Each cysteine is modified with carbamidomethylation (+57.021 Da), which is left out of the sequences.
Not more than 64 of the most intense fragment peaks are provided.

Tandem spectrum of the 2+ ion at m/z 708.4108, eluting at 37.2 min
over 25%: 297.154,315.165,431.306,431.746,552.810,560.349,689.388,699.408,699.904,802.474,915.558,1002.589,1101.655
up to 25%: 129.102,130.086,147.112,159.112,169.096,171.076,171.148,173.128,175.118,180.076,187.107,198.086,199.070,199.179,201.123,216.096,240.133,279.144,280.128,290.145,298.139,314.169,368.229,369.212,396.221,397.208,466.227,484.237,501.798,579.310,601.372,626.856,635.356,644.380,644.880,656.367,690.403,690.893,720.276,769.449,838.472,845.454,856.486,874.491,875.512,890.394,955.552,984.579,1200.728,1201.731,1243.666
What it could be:
1) QSVVSLLEERKK | 99%
Modifications: none
Chemical formula: C61H110N18O20
Calculated mass: 1414.8144 Da
Share of listed intensity explained: 67%
Backbone bonds with an ion: 10 of 11
Measured neutral mass: 1414.807 Da
Residues whose order the peaks leave open: R10-K11
Peak identities: 1002.589 = y8, 699.904 = precursor-17(2+), 802.474 = y6, 699.408 = precursor-18(2+), 1101.655 = y9, 560.349 = y4, 297.154 = b3-18, 315.165 = b3, 689.388 = y5, 915.558 = y7, 431.306 = y3, 198.086 = b2-18, 216.096 = b2, 396.221 = b4-18, 298.139 = b3-17, 397.208 = b4-17, 1201.731 = y10 M+1, 129.102 = y1-18, 501.798 = y8(2+), 635.356 = b11(2+), 1200.728 = y10, 169.096 = int. SV-18, 187.107 = int. SV, 147.112 = y1, 984.579 = y8-18, 130.086 = y1-17, 484.237 = b5-17, 644.380 = y11(2+), 201.123 = int. SL, 173.128 = int. SL-28, 159.112 = int. SV-28, 199.070 = b2-17

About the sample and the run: Source organism: Homo sapiens. The proteins had been digested by trypsin. Ions fragmented via HCD.